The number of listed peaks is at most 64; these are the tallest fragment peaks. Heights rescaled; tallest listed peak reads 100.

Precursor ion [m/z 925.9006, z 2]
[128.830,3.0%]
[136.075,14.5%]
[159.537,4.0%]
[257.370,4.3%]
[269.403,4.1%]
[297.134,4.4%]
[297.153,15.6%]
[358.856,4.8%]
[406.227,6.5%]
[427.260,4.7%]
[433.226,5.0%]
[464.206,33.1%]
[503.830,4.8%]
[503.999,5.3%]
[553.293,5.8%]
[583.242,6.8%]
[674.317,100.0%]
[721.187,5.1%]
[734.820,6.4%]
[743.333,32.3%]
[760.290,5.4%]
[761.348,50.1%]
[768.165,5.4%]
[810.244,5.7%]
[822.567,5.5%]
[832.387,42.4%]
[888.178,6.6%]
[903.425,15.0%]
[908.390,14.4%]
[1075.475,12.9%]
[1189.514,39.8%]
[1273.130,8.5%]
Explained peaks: 674.317 = y7+; 761.348 = y8+ +S; 832.387 = y9+ +A; 903.425 = y10+ +A; 1075.475 = y12+ +GD; 1189.514 = y13+ +N; 743.333 = y16++ +PAQ; 734.820 = y16-NH3++; 297.153 = int(PAQ); 583.242 = int(PAQNGD); 136.075 = imm. Y
Potential peptides:
1. YSDPAQNGDAASPGSGSNR (highly likely)
Modifications: none | Molecular formula: C73H111N25O32 | Calculated mass: 1849.7827 Da | Error: +2.1 ppm | Matched intensity: 70% | Bond coverage: 7 of 18 | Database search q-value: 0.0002 | Precursor neutral mass: 1849.787 Da | Order taken from the database: Y1-D3, P4-Q6, G8-D9, P13-R19

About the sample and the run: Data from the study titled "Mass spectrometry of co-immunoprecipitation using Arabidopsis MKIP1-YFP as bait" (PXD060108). In terms of species, the sample is from Arabidopsis thaliana. Experimental condition: strain: Col-0; extract: anti-YFP co-immunoprecipitate. The peptides result from digestion with trypsin. Instrument used: Q Exactive. Multiply charged fragments may be listed at their singly charged m/z, since the data were charge-deconvoluted.